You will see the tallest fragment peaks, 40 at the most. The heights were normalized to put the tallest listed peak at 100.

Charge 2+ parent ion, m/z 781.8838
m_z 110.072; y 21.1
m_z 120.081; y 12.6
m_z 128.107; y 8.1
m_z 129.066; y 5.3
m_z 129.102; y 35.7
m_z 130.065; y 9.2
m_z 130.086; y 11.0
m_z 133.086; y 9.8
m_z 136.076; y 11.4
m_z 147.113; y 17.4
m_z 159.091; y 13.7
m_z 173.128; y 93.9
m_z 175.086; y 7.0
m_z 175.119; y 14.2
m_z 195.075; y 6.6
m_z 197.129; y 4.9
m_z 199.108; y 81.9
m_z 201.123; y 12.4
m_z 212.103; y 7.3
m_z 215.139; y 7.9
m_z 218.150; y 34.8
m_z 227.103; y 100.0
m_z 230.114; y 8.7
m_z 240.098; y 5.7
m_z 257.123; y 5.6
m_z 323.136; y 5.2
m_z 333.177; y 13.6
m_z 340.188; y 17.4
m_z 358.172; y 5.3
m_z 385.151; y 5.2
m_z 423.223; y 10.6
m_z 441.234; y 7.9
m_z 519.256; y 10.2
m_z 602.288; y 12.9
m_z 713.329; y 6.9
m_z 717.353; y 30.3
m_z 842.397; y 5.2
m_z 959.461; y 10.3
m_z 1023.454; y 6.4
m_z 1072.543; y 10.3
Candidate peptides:
- TVPELTQQM[Oxidation]WDAK 99%
Theoretical neutral mass: 1561.7446 Da; Precursor error: +5.4 ppm; Protein: Tubulin beta-1/beta-2 chain (TUBB1, P04690); Location: 285-297; Species: Chlamydomonas reinhardtii; Observed mass: 1561.753 Da; Cleavage: one end was not made by the enzyme
Fragment annotation: y1-H2O = 129.102, y1-NH3 = 130.086, y1 = 147.113, Imm-W = 159.091, a2 = 173.128, b2 = 201.123, y2 = 218.150, y3 = 333.177, PEL internal = 340.188, TQQ internal = 358.172, PELT internal = 441.234, y4 = 519.256, y8-CH4SO = 959.461, y8 = 1023.454, y9-CH4SO = 1072.543

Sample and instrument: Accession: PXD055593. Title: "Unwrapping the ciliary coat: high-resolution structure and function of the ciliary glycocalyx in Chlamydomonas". This sample is of Chlamydomonas reinhardtii origin. Sample details: strain: M32; genotype: wild type; material: isolated cilia. Protein digestion was performed with trypsin. Note that the data were acquired on Q Exactive HF with HCD fragmentation.